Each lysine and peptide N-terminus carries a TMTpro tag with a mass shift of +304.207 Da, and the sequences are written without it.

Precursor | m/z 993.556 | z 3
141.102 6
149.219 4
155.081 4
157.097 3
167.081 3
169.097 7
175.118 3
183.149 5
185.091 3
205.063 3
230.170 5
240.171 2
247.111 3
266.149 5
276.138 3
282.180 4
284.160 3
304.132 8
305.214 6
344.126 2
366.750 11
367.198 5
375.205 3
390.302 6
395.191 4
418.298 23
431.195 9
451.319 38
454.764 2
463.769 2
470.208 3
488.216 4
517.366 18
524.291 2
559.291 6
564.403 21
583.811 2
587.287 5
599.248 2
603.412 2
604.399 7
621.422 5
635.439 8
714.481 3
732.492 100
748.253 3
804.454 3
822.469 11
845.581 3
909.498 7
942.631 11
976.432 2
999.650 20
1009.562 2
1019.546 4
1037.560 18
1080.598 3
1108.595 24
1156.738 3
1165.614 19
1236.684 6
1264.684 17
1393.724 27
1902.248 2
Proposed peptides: {"IVSW[Dioxidation]SQAGVEPSVM[Oxidation]GVGPIPAIK": 0.75, "IVSW[Dioxidation]SQAGVEP[Oxidation]SVMGVGPIPAIK": 0.10}
The site of the modification is ambiguous.
Peaks accounted for (best match):
internal PA-CO	141.10
internal GP	155.08
internal GV	157.10
internal PS-H2O	167.08
internal PA	169.10
internal PS	185.09
internal M[Oxidation]G	205.06
internal VM[Oxidation]	247.11
internal PSV-H2O	266.15
internal IPA	282.18
internal PSV	284.16
internal VM[Oxidation]G	304.13
cleaved tag	305.21
y(4)(2+)	366.75
a(1)	390.30
b(1)	418.30
internal PSVM[Oxidation]	431.20
y(1)	451.32
internal PSVM[Oxidation]G	488.22
b(2)	517.37
y(2)	564.40
internal PSVM[Oxidation]GV	587.29
b(3)	604.40
y(3)	635.44
y(4)-H2O	714.48
y(4)	732.49
b(4)-H2O	804.45
b(4)	822.47
y(5)	845.58
b(5)	909.50
y(6)	942.63
y(7)	999.65
a(6)	1009.56
b(6)-H2O	1019.55
b(6)	1037.56
a(7)	1080.60
b(7)	1108.60
b(8)	1165.61
a(9)	1236.68
b(9)	1264.68
b(10)	1393.72

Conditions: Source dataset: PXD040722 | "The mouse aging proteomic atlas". Sampled organism(s): Mus musculus. Conditions of this sample: strain: C57BL/6J; genotype: wild type; mixed in run: ages 6, 15, 24 and 30 months. The peptides result from digestion with trypsin. These spectra were measured on Orbitrap Fusion Lumos.